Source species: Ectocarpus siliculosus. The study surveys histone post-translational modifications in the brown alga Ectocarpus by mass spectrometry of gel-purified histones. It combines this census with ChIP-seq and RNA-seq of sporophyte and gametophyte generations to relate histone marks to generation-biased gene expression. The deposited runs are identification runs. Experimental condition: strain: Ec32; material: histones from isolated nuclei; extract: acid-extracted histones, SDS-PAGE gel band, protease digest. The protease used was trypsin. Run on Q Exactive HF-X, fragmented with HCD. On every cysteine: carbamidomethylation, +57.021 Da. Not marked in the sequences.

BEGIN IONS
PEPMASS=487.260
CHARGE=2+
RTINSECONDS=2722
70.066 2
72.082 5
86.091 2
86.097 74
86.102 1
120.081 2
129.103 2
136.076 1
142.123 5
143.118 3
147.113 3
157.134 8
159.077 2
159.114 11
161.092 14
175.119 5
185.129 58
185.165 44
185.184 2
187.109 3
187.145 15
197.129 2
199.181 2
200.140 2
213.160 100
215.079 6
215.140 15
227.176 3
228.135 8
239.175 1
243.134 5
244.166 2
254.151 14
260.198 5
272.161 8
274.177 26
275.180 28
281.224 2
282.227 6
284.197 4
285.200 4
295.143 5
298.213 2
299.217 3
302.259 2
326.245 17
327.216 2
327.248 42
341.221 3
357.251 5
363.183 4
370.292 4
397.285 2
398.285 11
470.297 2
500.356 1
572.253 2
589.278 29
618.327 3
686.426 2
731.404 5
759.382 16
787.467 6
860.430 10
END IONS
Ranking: {"ITGLPEGMR": 0.99}
Mods: none
Elemental formula: C41H72N12O13S
Calculated monoisotopic mass: 972.5063 Da
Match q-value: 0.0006
Protein match: Similar to arginine/serine-rich splicing factor 7 (Esi_0638_0002, D7G5E4)
Taxon: Ectocarpus siliculosus
Neutral mass: 972.505 Da
Residues the ladder does not order: P5-E6, G7-M8
Fragment ions:
ion	m/z
L/I immonium	86.097
y5	589.278
y7	759.382
a2	187.145
b2	215.140
b3-H2O	254.151
y8	860.430
b3	272.161
y5²⁺	295.143
y1	175.119
y3	363.183
b2-H2O	197.129
P immonium	70.066
y5-NH3	572.253
a3	244.166